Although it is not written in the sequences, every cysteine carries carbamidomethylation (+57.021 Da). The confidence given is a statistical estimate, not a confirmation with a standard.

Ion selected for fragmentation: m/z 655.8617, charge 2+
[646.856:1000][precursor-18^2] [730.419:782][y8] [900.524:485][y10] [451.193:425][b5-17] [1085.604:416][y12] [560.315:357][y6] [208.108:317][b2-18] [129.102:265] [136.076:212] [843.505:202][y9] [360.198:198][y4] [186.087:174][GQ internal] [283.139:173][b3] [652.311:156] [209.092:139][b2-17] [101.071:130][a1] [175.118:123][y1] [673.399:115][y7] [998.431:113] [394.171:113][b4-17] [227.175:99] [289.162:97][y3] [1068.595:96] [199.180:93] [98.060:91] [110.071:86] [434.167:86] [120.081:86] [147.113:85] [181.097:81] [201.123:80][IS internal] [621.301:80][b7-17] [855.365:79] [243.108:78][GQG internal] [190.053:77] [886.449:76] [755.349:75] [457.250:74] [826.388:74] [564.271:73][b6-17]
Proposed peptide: QPGQGLGISIAGGR - confident
Elemental formula: C55H95N19O18; Monoisotopic mass: 1309.7102 Da; Mass error: -1.1 ppm; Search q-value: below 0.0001; Species: Mytilus edulis; Observed mass: 1309.709 Da; Order not shown by the fragments: Q1-P2, S9-I10

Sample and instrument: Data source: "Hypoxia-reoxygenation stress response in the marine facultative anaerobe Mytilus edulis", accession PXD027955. Sample species: Mytilus edulis. Conditions of this sample: material: digestive gland mitochondria; extract: phosphoprotein enrichment; treatment: normoxic control. The protease used was trypsin. Acquired on Q Exactive.